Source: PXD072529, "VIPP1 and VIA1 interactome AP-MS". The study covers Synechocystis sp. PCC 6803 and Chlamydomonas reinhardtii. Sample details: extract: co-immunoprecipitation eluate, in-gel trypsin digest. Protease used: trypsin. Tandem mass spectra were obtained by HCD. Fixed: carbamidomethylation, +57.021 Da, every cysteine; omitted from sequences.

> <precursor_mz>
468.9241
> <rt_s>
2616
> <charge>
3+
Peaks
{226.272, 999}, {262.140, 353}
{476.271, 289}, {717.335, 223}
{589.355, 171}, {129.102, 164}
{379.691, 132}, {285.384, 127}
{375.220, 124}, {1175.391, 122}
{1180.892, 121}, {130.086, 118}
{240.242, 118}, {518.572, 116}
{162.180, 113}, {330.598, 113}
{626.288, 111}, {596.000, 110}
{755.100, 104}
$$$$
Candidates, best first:
- EKVTSGDVITIDK, very likely, 90%
PTMs: none | Mass error: -0.2 ppm | Cleavages seen: 5 of 12 | Protein's organism: Chlamydomonas reinhardtii | Observed mass: 1403.750 Da
Peak identities:
y2: 262.140
y3: 375.220
y4: 476.271
y5: 589.355
b7: 717.335
y1-H2O: 129.102
y1-NH3: 130.086